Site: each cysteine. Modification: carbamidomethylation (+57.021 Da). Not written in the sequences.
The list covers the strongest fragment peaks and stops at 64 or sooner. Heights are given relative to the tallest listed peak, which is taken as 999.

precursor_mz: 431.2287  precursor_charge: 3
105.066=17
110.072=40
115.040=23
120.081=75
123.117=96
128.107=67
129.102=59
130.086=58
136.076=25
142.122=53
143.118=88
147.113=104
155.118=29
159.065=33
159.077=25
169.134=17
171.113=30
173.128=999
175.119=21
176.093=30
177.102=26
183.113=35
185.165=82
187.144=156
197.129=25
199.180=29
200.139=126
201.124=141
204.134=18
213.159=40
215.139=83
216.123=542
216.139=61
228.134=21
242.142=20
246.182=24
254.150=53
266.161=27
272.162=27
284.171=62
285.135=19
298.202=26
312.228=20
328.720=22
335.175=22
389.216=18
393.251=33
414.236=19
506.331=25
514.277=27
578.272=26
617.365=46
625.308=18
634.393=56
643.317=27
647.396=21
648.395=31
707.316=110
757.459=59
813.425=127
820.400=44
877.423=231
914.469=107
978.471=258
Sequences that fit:
1. SIITGIEM[Oxidation]FHK | confident
Modifications: oxidation on M8 | Chemical formula: C58H94N14O17S | Calculated mass: 1290.6642 Da | Error: +0.0 ppm | Share of listed intensity explained: 74% | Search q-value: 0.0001 | Protein: Elongation factor Tu (tufm, Q5BJ17) | Position in protein: 296-306 | Species: Danio rerio | Neutral mass: 1290.664 Da | Order not shown by the fragments: S1-I2
Peak assignments: {"y1": 147.113, "y2": 284.171, "y3²⁺": 216.123, "y4": 578.272, "y5": 707.316, "y6": 820.400, "y7": 877.423, "y8": 978.471, "b2": 201.124, "y1-H2O": 129.102, "y1-NH3": 130.086, "y2-H2O": 266.161, "y4-CH4SO": 514.277, "y5-CH4SO": 643.317, "y7-CH4SO": 813.425, "y8-CH4SO": 914.469, "b2-H2O": 183.113, "a2": 173.128, "internal GI-CO": 143.118, "internal TG": 159.077, "internal GI": 171.113, "internal IT-CO": 187.144, "internal IT-H2O": 197.129, "internal IT": 215.139, "internal ITG-H2O": 254.150, "internal ITG": 272.162, "internal FH": 285.135, "immonium H": 110.072, "immonium F": 120.081}

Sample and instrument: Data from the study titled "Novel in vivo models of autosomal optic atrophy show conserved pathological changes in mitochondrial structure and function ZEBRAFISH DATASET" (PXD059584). Organism(s): Danio rerio. The sample: material: larval heads. Proteolytic enzyme: trypsin. Instrument for these spectra: Q Exactive. Processing: isotope clusters collapsed and converted to charge 1; other peaks left as measured.